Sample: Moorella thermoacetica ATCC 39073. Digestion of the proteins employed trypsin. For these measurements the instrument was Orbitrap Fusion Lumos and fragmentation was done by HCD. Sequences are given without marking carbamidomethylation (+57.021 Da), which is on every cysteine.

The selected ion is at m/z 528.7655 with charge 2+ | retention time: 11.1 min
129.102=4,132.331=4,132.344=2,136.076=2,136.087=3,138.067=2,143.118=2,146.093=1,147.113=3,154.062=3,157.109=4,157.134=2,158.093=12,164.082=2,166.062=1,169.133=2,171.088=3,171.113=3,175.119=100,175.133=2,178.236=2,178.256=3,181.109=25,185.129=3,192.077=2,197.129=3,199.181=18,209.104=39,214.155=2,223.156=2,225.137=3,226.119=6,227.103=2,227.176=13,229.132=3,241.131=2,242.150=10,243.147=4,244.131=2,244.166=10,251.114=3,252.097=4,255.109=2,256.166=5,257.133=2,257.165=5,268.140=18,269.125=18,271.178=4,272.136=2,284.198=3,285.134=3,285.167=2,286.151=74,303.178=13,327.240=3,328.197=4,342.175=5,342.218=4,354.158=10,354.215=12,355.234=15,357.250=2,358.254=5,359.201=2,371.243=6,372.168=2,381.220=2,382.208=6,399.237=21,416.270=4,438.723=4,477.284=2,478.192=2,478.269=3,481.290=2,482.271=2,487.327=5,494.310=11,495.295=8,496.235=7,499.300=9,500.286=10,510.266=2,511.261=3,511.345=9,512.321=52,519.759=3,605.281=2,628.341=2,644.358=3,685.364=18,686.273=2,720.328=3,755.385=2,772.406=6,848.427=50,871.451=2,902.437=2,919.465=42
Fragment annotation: 136.076 [imm Y]; 157.109 [y1-H2O]; 158.093 [y1-NH3]; 169.133 [internal PV-CO]; 175.119 [y1]; 181.109 [a2]; 197.129 [internal PV]; 209.104 [b2]; 226.119 [internal QP]; 257.165 [y2-NH3]; 354.158 [b3-H2O]; 354.215 [y3-NH3]; 371.243 [y3]; 372.168 [b3]; 478.192 [internal YGEQ]; 481.290 [y4-H2O]; 482.271 [y4-NH3]; 499.300 [y4]; 519.759 [prec-H2O^2]; 628.341 [y5]; 685.364 [y6]; 848.427 [y7]; 902.437 [y8-NH3]; 919.465 [y8]
Match: HAYGEQPVR
Chance of being right: 0.99
PTMs: none
Formula: C46H69N15O14
Share of listed intensity explained: 43%
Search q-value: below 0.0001
Residues the ladder does not order: P7-V8